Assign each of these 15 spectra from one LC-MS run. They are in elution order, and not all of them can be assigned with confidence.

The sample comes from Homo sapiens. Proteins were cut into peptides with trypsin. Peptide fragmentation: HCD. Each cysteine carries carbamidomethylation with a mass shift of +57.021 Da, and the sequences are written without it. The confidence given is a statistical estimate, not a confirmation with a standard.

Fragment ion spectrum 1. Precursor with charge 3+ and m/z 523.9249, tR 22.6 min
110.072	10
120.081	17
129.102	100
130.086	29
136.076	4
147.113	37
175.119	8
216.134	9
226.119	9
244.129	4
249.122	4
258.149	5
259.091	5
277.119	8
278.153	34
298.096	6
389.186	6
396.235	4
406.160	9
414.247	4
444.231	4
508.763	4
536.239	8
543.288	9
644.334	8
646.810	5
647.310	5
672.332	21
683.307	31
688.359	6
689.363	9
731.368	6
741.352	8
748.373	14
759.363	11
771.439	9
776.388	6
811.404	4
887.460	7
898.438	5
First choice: RKEEESKFEEMK [0.99]
Interpreted peaks: 120.081 = immonium F, 129.102 = y1-H2O, 130.086 = y1-NH3, 147.113 = y1, 216.134 = int. SK, 249.122 = int. FE-CO, 259.091 = int. EE, 277.119 = int. FE, 278.153 = y2, 389.186 = y3-H2O, 396.235 = b3-H2O, 406.160 = int. FEE, 414.247 = b3, 444.231 = b7^2, 508.763 = b8-H2O^2, 536.239 = y4, 543.288 = b4, 644.334 = a5, 646.810 = b10^2, 647.310 = b10^2 M+1, 672.332 = b5, 683.307 = y5, 731.368 = a6, 741.352 = b6-H2O, 759.363 = b6, 811.404 = y6, 887.460 = b7, 898.438 = y7

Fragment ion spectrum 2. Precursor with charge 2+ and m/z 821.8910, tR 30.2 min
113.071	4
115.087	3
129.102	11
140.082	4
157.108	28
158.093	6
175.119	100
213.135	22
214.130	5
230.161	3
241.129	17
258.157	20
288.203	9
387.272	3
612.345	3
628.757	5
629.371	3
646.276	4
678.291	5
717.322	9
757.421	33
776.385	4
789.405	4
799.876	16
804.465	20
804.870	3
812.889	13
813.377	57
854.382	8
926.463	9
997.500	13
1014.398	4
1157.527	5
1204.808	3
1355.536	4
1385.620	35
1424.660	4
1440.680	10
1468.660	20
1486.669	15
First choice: RTPMCAHCNQVIR [0.99]
Interpreted peaks: 157.108 = y1-H2O, 158.093 = y1-NH3, 175.119 = y1, 230.161 = a2, 241.129 = b2-NH3, 258.157 = b2, 288.203 = y2, 387.272 = y3, 612.345 = y5-NH3, 628.757 = b10^2, 629.371 = y5, 646.276 = b5, 678.291 = b11^2, 717.322 = b6, 789.405 = y6, 812.889 = precursor-H2O^2, 813.377 = precursor-NH3^2, 854.382 = b7, 926.463 = y7, 997.500 = y8, 1014.398 = b8, 1157.527 = y9, 1385.620 = y11, 1468.660 = b12, 1486.669 = y12

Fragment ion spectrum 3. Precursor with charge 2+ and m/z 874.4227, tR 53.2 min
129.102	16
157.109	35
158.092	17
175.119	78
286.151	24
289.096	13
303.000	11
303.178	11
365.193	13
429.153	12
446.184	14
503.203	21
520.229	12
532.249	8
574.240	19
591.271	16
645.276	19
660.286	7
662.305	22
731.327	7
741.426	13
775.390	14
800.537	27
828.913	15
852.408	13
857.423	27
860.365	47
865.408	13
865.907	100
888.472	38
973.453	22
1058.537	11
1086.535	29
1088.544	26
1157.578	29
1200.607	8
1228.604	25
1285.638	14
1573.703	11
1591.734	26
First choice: RCNTQAELLAAGCQR [0.99]
Interpreted peaks: 157.109 = y1-H2O, 158.092 = y1-NH3, 175.119 = y1, 286.151 = y2-NH3, 289.096 = int. CQ, 303.178 = y2, 446.184 = y3-NH3, 503.203 = y4-NH3, 520.229 = y4, 574.240 = y5-NH3, 591.271 = y5, 645.276 = y6-NH3, 660.286 = b5, 662.305 = y6, 731.327 = b6, 775.390 = y7, 860.365 = b7, 865.408 = precursor-H2O^2, 865.907 = precursor-NH3^2, 888.472 = y8, 973.453 = b8, 1058.537 = a9, 1086.535 = b9, 1088.544 = y10, 1157.578 = b10, 1228.604 = b11, 1285.638 = b12, 1573.703 = b14, 1591.734 = y14

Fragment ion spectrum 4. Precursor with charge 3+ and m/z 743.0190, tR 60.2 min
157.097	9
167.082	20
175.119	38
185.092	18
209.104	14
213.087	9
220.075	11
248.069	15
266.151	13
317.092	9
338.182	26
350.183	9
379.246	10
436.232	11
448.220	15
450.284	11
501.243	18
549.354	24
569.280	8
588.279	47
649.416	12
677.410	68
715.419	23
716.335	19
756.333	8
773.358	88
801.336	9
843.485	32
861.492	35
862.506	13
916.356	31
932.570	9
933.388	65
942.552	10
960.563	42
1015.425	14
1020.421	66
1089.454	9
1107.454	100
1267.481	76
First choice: KIHAVGAPSVCSSCGQSYYR [0.99]
Interpreted peaks: 157.097 = int. VG, 167.082 = int. PS-H2O, 175.119 = y1, 185.092 = int. PS, 209.104 = int. HA, 220.075 = int. CS-CO, 248.069 = int. CS, 338.182 = y2, 379.246 = b3, 450.284 = b4, 501.243 = y3, 549.354 = b5, 588.279 = y4, 649.416 = a7, 677.410 = b7, 716.335 = y5, 756.333 = y6-NH3, 773.358 = y6, 843.485 = b9-H2O, 861.492 = b9, 916.356 = y7-NH3, 932.570 = a10, 933.388 = y7, 942.552 = b10-H2O, 960.563 = b10, 1020.421 = y8, 1107.454 = y9, 1267.481 = y10

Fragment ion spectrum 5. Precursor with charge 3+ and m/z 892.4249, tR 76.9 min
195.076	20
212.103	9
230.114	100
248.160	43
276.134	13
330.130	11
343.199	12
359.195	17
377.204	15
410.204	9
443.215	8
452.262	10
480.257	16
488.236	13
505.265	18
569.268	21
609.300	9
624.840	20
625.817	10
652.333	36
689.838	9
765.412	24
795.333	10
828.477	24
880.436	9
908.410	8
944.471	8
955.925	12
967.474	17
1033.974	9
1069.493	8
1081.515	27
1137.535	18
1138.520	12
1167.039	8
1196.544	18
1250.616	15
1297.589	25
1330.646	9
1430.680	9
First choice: TQLHEERQDIQTDNSDIFQETK [0.99]
Interpreted peaks: 212.103 = b2-H2O, 230.114 = b2, 248.160 = y2, 276.134 = int. FQ, 343.199 = b3, 359.195 = y3-H2O, 377.204 = y3, 452.262 = a4, 480.257 = b4, 488.236 = y4-NH3, 505.265 = y4, 569.268 = b9^2, 609.300 = b5, 625.817 = b10^2, 652.333 = y5, 689.838 = b11^2, 765.412 = y6, 880.436 = y7, 955.925 = b16^2, 967.474 = y8, 1033.974 = y17^2, 1081.515 = y9, 1137.535 = b9, 1167.039 = y19^2, 1196.544 = y10, 1250.616 = b10, 1297.589 = y11

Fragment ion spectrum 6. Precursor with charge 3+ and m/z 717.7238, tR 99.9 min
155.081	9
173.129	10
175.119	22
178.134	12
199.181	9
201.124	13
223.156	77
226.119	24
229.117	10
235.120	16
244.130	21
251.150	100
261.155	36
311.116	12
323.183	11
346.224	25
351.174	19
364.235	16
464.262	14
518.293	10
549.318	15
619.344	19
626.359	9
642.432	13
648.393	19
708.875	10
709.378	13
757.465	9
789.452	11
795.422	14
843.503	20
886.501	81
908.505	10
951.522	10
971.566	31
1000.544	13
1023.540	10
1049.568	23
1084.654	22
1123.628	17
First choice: HLIGQVM[Oxidation]IDKNPGITSAVNK [0.99]
Interpreted peaks: 155.081 = int. PG, 201.124 = int. ID-CO, 223.156 = a2, 229.117 = int. ID, 244.130 = y2-NH3, 251.150 = b2, 261.155 = y2, 346.224 = b3-H2O, 364.235 = b3, 518.293 = y5, 549.318 = b5, 619.344 = y6, 648.393 = b6, 789.452 = y8, 795.422 = b7, 886.501 = y9, 908.505 = b8, 1000.544 = y10, 1023.540 = b9

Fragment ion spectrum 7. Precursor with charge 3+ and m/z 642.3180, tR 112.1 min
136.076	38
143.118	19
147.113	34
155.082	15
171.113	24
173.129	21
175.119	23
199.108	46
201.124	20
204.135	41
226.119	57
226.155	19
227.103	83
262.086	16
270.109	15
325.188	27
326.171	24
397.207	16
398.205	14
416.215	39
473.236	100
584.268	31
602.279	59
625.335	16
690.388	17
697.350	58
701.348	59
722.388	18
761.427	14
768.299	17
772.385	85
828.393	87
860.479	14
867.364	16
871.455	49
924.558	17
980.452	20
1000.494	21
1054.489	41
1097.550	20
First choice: GPKLDADMPEVAVEGPN[Deamidated]GK [0.99]
Interpreted peaks: 143.118 = int. VA-CO, 147.113 = y1, 155.082 = b2, 171.113 = int. VA, 199.108 = int. PE-CO, 204.135 = y2, 226.155 = int. PK, 227.103 = int. PE, 270.109 = int. GPN[Deamidated], 326.171 = int. PEV, 397.207 = int. PEVA, 398.205 = y4-H2O, 416.215 = y4, 473.236 = y5, 584.268 = y6-H2O, 602.279 = y6, 697.350 = b7, 701.348 = y7, 772.385 = y8, 828.393 = b8, 871.455 = y9, 1000.494 = y10, 1054.489 = b10, 1097.550 = y11

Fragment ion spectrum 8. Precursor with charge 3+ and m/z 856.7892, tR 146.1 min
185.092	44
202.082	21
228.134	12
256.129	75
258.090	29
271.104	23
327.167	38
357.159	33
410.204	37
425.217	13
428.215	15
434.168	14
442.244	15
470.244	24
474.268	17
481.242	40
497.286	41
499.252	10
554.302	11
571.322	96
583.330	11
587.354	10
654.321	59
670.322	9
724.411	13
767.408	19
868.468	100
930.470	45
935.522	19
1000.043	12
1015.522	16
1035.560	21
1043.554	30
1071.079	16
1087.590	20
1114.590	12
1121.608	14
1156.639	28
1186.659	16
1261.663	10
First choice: [Acetyl]-AAAATAAEGVPSRGPPGEVIHLNVGGK [0.90]
Interpreted peaks: 185.092 = b2, 228.134 = a3, 256.129 = b3, 327.167 = b4, 410.204 = b5-H2O, 428.215 = b5, 474.268 = y5, 481.242 = b6-H2O, 499.252 = b6, 587.354 = y6, 724.411 = y7, 935.522 = y19^2, 1000.043 = y20^2, 1035.560 = y21^2, 1071.079 = y22^2, 1121.608 = y23^2

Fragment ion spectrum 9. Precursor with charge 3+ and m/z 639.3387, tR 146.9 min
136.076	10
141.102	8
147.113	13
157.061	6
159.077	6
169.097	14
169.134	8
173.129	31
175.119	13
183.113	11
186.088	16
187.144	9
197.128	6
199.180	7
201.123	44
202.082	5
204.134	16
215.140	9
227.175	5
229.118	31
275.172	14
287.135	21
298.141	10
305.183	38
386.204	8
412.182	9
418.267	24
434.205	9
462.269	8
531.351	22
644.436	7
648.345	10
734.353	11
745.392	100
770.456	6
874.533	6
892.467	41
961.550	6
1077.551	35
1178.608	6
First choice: IDLPAENSNSETIIITGK picked at isotope +1 [0.70]; else IDLPAEN[Deamidated]SNSETIIITGK [0.10]; else IDLPAENSN[Deamidated]SETIIITGK [0.10]
Interpreted peaks, assuming the first: 147.113 = y1, 201.123 = a2, 204.134 = y2, 229.118 = b2, 298.141 = int. PAE, 305.183 = y3, 412.182 = int. PAEN, 418.267 = y4, 531.351 = y5, 644.436 = y6, 874.533 = y8, 892.467 = y17-H2O^2, 961.550 = y9

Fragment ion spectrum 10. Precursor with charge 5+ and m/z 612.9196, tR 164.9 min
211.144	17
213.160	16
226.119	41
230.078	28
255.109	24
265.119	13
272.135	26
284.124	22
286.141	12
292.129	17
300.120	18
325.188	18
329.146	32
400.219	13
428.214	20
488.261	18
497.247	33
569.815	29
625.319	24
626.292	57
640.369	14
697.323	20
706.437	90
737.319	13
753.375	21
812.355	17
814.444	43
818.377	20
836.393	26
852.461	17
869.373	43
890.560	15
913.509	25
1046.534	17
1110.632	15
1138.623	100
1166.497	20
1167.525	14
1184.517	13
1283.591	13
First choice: DRPQEADGIDSVIVVDNVPQVGPDRLEK [0.90]
Interpreted peaks: 213.160 = int. VI, 226.119 = int. PQ, 230.078 = int. DN, 255.109 = b2-NH3, 272.135 = b2, 286.141 = int. DGI, 325.188 = int. VPQ, 329.146 = int. QEA, 428.214 = int. VVDN, 497.247 = b4, 569.815 = y10^2, 626.292 = b5, 697.323 = b6, 812.355 = b7, 814.444 = y7, 869.373 = b8, 913.509 = y8, 1138.623 = y10, 1166.497 = b11-H2O, 1184.517 = b11, 1283.591 = b12

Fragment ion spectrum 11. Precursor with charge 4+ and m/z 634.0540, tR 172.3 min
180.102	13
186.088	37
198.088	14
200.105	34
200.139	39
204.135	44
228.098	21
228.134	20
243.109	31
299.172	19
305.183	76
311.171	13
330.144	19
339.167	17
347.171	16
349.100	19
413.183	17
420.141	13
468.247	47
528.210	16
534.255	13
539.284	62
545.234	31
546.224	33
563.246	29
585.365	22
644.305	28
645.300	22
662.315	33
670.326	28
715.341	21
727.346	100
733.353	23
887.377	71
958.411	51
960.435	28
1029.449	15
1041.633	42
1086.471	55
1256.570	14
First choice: QAFTDVATGSLGQGLGAACGMAYTGK picked at isotope +1 [0.90]
Interpreted peaks: 186.088 = int. GQ, 200.105 = b2, 204.135 = y2, 228.134 = int. GLG, 243.109 = int. GQG, 299.172 = int. LGQ, 305.183 = y3, 330.144 = b3-NH3, 347.171 = b3, 349.100 = int. CGM, 420.141 = int. ACGM, 468.247 = y4, 539.284 = y5, 545.234 = b5-H2O, 546.224 = b5-NH3, 563.246 = b5, 644.305 = b6-H2O, 662.315 = b6, 670.326 = y6, 715.341 = b7-H2O, 727.346 = y7, 733.353 = b7, 887.377 = y8, 958.411 = y9, 960.435 = b10-H2O, 1029.449 = y10, 1086.471 = y11, 1256.570 = y13

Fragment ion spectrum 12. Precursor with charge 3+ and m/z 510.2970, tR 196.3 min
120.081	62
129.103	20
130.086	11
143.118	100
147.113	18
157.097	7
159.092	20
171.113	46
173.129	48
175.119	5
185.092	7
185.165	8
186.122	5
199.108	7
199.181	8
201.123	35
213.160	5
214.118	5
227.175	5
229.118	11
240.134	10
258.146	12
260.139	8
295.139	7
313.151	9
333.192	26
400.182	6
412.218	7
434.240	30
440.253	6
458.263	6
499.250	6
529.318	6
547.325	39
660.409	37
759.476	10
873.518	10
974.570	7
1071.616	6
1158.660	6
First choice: AVSISPTNVILTWK [0.99]
Interpreted peaks: 129.103 = y1-H2O, 130.086 = y1-NH3, 143.118 = a2, 147.113 = y1, 157.097 = int. SP-CO, 159.092 = immonium W, 171.113 = b2, 173.129 = int. SI-CO, 185.092 = int. SP, 185.165 = int. VI-CO, 186.122 = int. NV-CO, 199.108 = int. PT, 199.181 = int. IL-CO, 201.123 = int. SI, 213.160 = int. VI, 214.118 = int. NV, 227.175 = int. IL, 240.134 = b3-H2O, 258.146 = b3, 295.139 = int. PTN-H2O, 313.151 = int. PTN, 333.192 = y2, 400.182 = int. SPTN, 412.218 = int. PTNV, 434.240 = y3, 440.253 = b5-H2O, 458.263 = b5, 529.318 = y4-H2O, 547.325 = y4, 660.409 = y5, 759.476 = y6, 873.518 = y7, 974.570 = y8, 1071.616 = y9, 1158.660 = y10

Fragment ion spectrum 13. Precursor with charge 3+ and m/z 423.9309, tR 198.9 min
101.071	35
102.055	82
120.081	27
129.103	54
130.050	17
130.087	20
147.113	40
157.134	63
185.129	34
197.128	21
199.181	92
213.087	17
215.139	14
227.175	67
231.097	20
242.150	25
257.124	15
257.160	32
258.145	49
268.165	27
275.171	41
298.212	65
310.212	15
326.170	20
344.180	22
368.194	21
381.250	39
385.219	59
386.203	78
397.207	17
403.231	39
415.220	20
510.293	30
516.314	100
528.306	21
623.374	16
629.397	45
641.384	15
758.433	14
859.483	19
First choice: LLAITELLQQK [0.99]
Interpreted peaks: 101.071 = immonium Q, 102.055 = immonium E, 129.103 = y1-H2O, 130.087 = y1-NH3, 147.113 = y1, 157.134 = int. LA-CO, 185.129 = int. LA, 197.128 = int. IT-H2O, 199.181 = a2, 213.087 = int. TE-H2O, 215.139 = int. IT, 227.175 = b2, 231.097 = int. TE, 242.150 = int. LQ, 257.124 = int. QQ, 257.160 = y2-H2O, 258.145 = y2-NH3, 275.171 = y2, 298.212 = b3, 326.170 = int. ITE-H2O, 344.180 = int. ITE, 385.219 = y3-H2O, 386.203 = y3-NH3, 403.231 = y3, 415.220 = int. AITE, 516.314 = y4, 623.374 = b6-H2O, 629.397 = y5, 641.384 = b6, 758.433 = y6, 859.483 = y7

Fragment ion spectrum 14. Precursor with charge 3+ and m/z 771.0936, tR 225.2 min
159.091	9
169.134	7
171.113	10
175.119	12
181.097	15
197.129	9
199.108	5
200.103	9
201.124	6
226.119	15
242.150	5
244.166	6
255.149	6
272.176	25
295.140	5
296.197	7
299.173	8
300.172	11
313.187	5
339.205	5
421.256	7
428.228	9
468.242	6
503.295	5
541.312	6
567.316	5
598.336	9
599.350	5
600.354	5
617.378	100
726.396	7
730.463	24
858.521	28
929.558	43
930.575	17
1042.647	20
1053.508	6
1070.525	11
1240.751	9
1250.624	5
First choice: WIQGLQETNPTLAQIPVVFR picked at isotope +1 [0.90]
Interpreted peaks: 159.091 = immonium W, 169.134 = int. PV-CO, 171.113 = int. GL, 175.119 = y1, 181.097 = int. PT-H2O, 197.129 = int. PV, 199.108 = int. PT, 200.103 = int. AQ, 242.150 = int. IQ, 272.176 = a2, 296.197 = int. PVV, 299.173 = int. IQG, 300.172 = b2, 313.187 = int. LAQ, 339.205 = int. QIP, 421.256 = y3, 428.228 = b3, 503.295 = y4-NH3, 598.336 = b5, 600.354 = y5-NH3, 617.378 = y5, 726.396 = b6, 730.463 = y6, 858.521 = y7, 929.558 = y8, 1042.647 = y9, 1053.508 = b9-NH3, 1070.525 = b9, 1240.751 = y11, 1250.624 = b11-H2O

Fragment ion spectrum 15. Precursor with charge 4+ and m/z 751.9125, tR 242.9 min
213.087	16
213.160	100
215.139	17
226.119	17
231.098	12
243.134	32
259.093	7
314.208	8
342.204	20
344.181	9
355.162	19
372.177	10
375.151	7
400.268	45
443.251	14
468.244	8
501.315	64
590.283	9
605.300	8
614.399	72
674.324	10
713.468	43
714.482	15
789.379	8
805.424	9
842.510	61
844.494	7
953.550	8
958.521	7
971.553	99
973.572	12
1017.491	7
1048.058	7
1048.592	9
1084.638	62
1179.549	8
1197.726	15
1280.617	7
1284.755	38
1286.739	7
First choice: VLETPQEIHTVSSEAVSLLEEVITPRK [0.99]
Interpreted peaks: 213.087 = int. ET-H2O, 213.160 = b2, 215.139 = int. IT, 226.119 = int. PQ, 231.098 = int. ET, 243.134 = int. LE, 259.093 = int. EE, 314.208 = a3, 342.204 = b3, 344.181 = int. LET, 355.162 = int. PQE, 372.177 = int. LEE, 375.151 = int. SSEA, 400.268 = y3, 443.251 = b4, 468.244 = int. PQEI, 501.315 = y4, 614.399 = y5, 713.468 = y6, 842.510 = y7, 953.550 = y8-H2O, 971.553 = y8, 1084.638 = y9, 1197.726 = y10, 1284.755 = y11